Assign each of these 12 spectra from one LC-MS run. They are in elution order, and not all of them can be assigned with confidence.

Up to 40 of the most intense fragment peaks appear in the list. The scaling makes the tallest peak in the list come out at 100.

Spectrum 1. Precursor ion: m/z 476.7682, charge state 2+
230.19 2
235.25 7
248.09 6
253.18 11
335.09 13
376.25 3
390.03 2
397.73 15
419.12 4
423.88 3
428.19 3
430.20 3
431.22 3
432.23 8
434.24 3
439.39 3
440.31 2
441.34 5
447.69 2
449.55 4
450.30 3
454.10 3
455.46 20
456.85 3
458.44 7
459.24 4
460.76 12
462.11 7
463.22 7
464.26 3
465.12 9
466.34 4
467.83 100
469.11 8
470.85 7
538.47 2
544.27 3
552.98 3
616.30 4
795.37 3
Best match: no reliable match
Neutral mass: 951.522 Da

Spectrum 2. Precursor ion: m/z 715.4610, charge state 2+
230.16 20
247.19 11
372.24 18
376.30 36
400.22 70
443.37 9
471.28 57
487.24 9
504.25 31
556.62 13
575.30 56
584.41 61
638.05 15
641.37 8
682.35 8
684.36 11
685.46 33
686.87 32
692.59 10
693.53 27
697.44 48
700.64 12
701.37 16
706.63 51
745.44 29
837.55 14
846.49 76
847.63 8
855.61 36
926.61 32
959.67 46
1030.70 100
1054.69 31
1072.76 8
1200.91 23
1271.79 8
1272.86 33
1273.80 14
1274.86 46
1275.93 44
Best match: (tmt)-K(ac)ALLQAASK(tmt)
Estimated confidence: leaning
Neutral mass: 1428.907 Da
Peak labels:
a1 372.24
y1 376.30
b1 400.22
a2 443.37
b2 471.28
b3 584.41
b4 697.44
prec-H2O++ 706.63
y6 846.49
y6 isotope 847.63
y7 959.67
y8 1030.70
b8 1054.69

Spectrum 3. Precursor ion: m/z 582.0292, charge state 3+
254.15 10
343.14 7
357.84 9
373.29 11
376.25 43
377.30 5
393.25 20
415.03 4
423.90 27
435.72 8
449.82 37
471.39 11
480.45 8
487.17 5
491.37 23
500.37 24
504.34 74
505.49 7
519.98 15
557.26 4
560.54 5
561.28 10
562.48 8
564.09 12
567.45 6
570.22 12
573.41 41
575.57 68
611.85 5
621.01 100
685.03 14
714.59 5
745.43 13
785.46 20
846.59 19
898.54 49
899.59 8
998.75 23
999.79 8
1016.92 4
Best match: (tmt)-IAFAITAIK(ac)GVGRR
Estimated confidence: tentative
Neutral mass: 1743.066 Da
Peak labels:
b1 343.14
y6++ 357.84
b5++ 373.29
b6++ 423.90
y8++ 449.82
y4 487.17
y9-H2O++ 491.37
y9++ 500.37
y10++ 557.26
b3 561.28
y6 714.59
b5 745.43
b13++ 785.46
b6 846.59
y8 898.54
y8 isotope 899.59

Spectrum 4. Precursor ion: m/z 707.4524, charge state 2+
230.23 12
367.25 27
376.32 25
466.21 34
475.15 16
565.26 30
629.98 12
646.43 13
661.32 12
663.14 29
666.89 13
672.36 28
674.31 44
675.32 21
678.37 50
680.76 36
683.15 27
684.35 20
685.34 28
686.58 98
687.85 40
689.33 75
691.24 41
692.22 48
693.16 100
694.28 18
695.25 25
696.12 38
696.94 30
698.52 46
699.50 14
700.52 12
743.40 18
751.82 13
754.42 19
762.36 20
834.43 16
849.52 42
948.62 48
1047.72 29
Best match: (tmt)-HVVFGK(ac)VK(tmt)
Estimated confidence: confident
Modifications: a TMT 6/10/11-plex tag on the N-terminus, acetylation on K6 and a TMT 6/10/11-plex tag on K8
Intensity explained: 22%
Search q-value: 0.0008
Organism: Homo sapiens
Neutral mass: 1412.890 Da
Peak labels:
b1 367.25
y1 376.32
b2 466.21
b3 565.26
prec-H2O++ 698.52
y5 849.52
y6 948.62
y7 1047.72

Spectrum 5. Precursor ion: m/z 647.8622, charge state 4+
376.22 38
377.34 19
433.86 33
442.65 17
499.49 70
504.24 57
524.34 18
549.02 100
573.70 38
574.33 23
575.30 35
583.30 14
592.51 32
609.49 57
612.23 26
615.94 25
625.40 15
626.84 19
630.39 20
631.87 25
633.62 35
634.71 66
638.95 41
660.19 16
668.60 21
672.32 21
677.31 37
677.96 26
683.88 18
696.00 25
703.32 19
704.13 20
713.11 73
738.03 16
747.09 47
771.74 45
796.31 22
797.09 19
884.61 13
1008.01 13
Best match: (tmt)-AAQK(ac)TLLVSTSAVDNNEAQK(tmt)
Estimated confidence: confident
Modifications: a TMT 6/10/11-plex tag on the N-terminus, acetylation on K4 and a TMT 6/10/11-plex tag on K20
Intensity explained: 52%
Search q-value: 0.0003
Organism: Homo sapiens
Neutral mass: 2587.420 Da
Peak labels:
y1 376.22
b6++ 442.65
b7++ 499.49
y2 504.24
y7++ 524.34
b8++ 549.02
y8++ 573.70
y3 575.30
b9++ 592.51
y9++ 609.49
y11++ 703.32
y4 704.13
y12-H2O++ 738.03
y12++ 747.09
b13++ 771.74
y13++ 796.31
b6 884.61
b17++ 1008.01

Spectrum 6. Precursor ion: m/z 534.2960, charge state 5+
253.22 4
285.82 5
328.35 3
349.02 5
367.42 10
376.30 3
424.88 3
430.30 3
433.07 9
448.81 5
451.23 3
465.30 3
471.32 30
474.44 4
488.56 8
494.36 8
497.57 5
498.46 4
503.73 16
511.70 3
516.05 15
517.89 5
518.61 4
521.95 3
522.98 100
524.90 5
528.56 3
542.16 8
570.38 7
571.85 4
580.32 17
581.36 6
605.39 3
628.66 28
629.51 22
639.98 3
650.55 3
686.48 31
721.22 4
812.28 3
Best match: none found
Neutral mass: 2666.444 Da

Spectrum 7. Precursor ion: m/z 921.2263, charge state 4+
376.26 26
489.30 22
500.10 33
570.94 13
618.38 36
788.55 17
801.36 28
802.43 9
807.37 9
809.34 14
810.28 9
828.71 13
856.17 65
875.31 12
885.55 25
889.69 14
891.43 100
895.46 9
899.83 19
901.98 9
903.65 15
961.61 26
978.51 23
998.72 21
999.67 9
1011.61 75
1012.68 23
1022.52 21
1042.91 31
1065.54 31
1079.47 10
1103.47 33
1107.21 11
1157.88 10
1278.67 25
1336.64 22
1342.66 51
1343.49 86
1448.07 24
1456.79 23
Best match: (tmt)-EPSEEPLPMETEEEDPK(tmt)EEPIK(ac)EIK(tmt)
Estimated confidence: confident
Modifications: a TMT 6/10/11-plex tag on the N-terminus, a TMT 6/10/11-plex tag on K17, acetylation on K22 and a TMT 6/10/11-plex tag on K25
Intensity explained: 65%
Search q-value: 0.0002
Organism: Homo sapiens
Neutral mass: 3680.876 Da
Peak labels:
y1 376.26
y2 489.30
y6++ 500.10
y3 618.38
y4 788.55
b5 801.36
b5 isotope 802.43
y10++ 856.17
y18+++ 891.43
y12++ 978.51
y6 998.72
y6 isotope 999.67
b7 1011.61
b7 isotope 1012.68
b22+++ 1022.52
y13++ 1042.91
b23+++ 1065.54
y14++ 1107.21
y15++ 1157.88
y18++ 1336.64
b19++ 1342.66
b21++ 1448.07

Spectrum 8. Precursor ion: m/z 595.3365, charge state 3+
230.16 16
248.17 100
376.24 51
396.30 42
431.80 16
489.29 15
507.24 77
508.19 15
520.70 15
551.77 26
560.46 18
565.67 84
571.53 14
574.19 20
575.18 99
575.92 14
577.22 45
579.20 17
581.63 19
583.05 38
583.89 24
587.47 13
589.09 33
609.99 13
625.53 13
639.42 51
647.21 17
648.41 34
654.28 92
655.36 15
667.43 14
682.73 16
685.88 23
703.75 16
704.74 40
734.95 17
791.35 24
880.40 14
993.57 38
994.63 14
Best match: (tmt)-SLWYTLHFMK(tmt)
Estimated confidence: leaning
Neutral mass: 1782.988 Da
Peak labels:
y1 376.24
y4++ 396.30
b5-H2O++ 431.80
y2 507.24
y2 isotope 508.19
b7++ 565.67
y7-H2O++ 575.92
b8++ 639.42
y3 654.28
y3 isotope 655.36
b9++ 704.74
y4 791.35
b5 880.40
b6 993.57
b6 isotope 994.63

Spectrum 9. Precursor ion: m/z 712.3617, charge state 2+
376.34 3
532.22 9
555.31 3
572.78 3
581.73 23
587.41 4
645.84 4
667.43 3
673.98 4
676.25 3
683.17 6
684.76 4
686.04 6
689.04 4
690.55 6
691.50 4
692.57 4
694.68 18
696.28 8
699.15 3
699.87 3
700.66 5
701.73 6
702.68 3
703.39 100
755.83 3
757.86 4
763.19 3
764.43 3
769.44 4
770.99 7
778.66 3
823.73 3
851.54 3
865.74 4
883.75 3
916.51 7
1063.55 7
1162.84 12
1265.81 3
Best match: no peptide assigned
Neutral mass: 1422.709 Da

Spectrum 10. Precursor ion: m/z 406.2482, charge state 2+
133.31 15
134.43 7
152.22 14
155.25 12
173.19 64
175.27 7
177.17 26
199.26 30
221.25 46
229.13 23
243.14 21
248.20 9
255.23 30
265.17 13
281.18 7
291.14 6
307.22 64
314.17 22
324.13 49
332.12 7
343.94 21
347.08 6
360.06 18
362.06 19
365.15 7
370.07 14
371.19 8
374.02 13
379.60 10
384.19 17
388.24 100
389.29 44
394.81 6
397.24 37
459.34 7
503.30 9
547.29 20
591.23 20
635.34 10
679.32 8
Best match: no reliable match
Neutral mass: 810.482 Da

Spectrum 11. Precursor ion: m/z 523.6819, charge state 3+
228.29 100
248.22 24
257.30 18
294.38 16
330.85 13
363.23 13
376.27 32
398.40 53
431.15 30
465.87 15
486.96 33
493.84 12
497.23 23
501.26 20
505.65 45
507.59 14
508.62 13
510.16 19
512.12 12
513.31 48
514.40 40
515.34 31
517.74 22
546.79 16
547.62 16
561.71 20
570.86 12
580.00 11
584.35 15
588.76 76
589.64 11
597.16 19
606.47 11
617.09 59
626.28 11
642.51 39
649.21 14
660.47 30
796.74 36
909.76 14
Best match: no peptide assigned
Neutral mass: 1568.024 Da

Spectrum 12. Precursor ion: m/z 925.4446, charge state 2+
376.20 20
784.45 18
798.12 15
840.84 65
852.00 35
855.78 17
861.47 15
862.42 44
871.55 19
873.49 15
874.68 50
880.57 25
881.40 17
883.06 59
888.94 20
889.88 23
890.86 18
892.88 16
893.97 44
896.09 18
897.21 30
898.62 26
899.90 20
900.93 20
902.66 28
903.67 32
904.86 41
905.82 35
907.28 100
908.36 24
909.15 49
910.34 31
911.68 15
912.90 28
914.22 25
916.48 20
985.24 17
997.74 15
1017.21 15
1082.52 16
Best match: no confident match
Neutral mass: 1848.875 Da

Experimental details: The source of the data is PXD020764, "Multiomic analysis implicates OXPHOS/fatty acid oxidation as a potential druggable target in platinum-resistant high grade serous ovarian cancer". Sampled organism(s): Homo sapiens. Sample details: material: cells; health: high grade serous ovarian cancer; extract: acetyl-lysine peptide enrichment (acetylome); multiplexed conditions: cell line pairs (platinum-sensitive and resistant), carboplatin 8 h, 24 h or vehicle, plus bridge channel. Peptides were produced with trypsin as the protease. Peptides were fragmented with CID and the spectra were recorded on Orbitrap Fusion. Fragments were measured at unit resolution, so match them within 0.5 m/z.